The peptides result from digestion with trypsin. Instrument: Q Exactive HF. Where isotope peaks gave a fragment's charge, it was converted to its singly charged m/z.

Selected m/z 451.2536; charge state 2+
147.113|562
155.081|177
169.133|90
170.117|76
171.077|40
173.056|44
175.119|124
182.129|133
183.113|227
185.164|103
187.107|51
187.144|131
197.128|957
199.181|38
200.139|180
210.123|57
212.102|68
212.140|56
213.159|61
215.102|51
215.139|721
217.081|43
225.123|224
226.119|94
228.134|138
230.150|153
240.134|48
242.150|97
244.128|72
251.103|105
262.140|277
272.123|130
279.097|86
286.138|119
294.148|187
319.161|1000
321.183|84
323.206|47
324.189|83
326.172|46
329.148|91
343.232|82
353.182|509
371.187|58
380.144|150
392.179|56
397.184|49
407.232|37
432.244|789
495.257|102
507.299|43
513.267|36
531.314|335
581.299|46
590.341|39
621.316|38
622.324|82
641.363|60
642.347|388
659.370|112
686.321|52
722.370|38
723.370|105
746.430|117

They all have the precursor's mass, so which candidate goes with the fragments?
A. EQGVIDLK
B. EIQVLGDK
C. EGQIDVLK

Candidate B: EIQVLGDK.

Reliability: secure
Peaks accounted for:
y_1 +K: 147.113
y_2 +D: 262.140
y_3 +G: 319.161
y_4 +L: 432.244
y_5 +V: 531.314
y_6 +Q: 659.370
y_2-18: 244.128
y_6-18: 641.363
y_6-17: 642.347
y_6-18^2: 321.183
b_2-18: 225.123
b_3-18: 353.182
a_2: 215.139
internal GD: 173.056
internal VL-28: 185.164
internal QV-28: 200.139
internal VL: 213.159
internal QV: 228.134
internal IQ: 242.150
internal LGD: 286.138